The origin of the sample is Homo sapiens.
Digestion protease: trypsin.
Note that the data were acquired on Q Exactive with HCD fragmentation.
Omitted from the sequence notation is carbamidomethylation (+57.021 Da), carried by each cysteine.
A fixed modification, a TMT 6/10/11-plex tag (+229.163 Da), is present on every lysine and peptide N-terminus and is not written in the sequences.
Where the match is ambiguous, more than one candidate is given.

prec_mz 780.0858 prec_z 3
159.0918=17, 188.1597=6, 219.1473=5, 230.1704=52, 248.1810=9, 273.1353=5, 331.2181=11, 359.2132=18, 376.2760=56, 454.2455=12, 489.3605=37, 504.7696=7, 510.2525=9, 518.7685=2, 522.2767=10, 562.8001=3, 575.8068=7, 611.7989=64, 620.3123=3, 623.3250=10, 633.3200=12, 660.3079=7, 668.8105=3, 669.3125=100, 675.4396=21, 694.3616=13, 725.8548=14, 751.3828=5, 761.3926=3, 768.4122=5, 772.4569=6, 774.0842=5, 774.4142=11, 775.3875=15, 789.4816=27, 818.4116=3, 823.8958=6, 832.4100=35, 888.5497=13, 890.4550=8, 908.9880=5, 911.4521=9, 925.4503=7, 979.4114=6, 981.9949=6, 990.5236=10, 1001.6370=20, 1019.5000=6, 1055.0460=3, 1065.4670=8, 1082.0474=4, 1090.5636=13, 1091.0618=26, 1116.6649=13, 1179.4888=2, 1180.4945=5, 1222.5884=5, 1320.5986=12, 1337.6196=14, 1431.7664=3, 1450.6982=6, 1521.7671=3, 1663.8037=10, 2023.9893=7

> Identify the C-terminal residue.
K (lysine).

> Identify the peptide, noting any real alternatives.
EYTAGREADDIVNWLK (confident)

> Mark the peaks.
* 159.0918 = Imm-W
* 230.1704 = whole tag
* 331.2181 = a1
* 359.2132 = b1
* 376.2760 = y1
* 454.2455 = b6++
* 489.3605 = y2
* 510.2525 = b7-NH3++
* 518.7685 = b7++
* 522.2767 = b2
* 611.7989 = b9++
* 623.3250 = b3
* 660.3079 = b10-H2O++
* 669.3125 = b10++
* 675.4396 = y3
* 694.3616 = b4
* 725.8548 = b11++
* 751.3828 = b5
* 772.4569 = y4-NH3
* 774.0842 = parent-H2O+++
* 774.4142 = parent-NH3+++
* 775.3875 = b12++
* 789.4816 = y4
* 823.8958 = b13-NH3++
* 832.4100 = b13++
* 888.5497 = y5
* 890.4550 = b6-NH3
* 908.9880 = y14++
* 925.4503 = b14++
* 981.9949 = b15++
* 990.5236 = y15++
* 1001.6370 = y6
* 1019.5000 = b7-NH3
* 1116.6649 = y7
* 1222.5884 = b9
* 1320.5986 = b10-NH3
* 1337.6196 = b10
* 1431.7664 = y10
* 1450.6982 = b11
* 1663.8037 = b13

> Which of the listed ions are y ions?
y1, y2, y3, y4, y5, y6, y7, y10, y14 and y15.